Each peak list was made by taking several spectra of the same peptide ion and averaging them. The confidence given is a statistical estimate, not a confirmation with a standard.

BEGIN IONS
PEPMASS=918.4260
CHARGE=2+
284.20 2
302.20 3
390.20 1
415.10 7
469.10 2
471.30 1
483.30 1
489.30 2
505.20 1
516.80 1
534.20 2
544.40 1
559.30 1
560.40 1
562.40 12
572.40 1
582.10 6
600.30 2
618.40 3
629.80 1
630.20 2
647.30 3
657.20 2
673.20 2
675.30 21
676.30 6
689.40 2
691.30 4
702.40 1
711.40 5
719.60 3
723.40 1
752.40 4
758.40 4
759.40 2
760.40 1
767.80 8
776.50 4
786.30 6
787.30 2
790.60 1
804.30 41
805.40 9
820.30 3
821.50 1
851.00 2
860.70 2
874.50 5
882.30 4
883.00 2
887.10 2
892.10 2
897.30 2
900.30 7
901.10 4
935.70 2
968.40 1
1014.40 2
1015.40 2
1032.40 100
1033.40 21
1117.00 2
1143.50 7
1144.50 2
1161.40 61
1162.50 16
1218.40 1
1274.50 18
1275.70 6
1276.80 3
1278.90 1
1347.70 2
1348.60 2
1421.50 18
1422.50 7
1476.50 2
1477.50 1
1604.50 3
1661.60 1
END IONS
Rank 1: DWIFIEPDTTEEQGR (confident, 99%)
Mods: none | Elemental formula: C81H118N20O29 | Calculated mass: 1834.8374 Da | Explained intensity: 78% | Cleavages seen: 10 of 14 | Source protein: DNA-directed RNA polymerase I subunit rpa43 (rpa43, O43036) | Taxon: Schizosaccharomyces pombe
Explained peaks:
- 302.20: b2
- 415.10: b3
- 489.30: y4
- 562.40: b4
- 600.30: y5-H2O
- 618.40: y5
- 647.30: a5
- 675.30: b5
- 676.30: b5 13C
- 711.40: y12²⁺
- 767.80: y13²⁺
- 786.30: b6-H2O
- 804.30: b6
- 805.40: b6 13C
- 820.30: y7
- 1014.40: y9-H2O
- 1032.40: y9
- 1033.40: y9 13C
- 1143.50: y10-H2O
- 1144.50: y10-H2O 13C
- 1161.40: y10
- 1162.50: y10 13C
- 1274.50: y11
- 1275.70: y11 13C
- 1421.50: y12
- 1422.50: y12 13C
- 1604.50: b13
- 1661.60: b14

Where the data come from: Derived from Schizosaccharomyces pombe. Dissociation method: CID. Fragment m/z values are accurate only to about 0.5.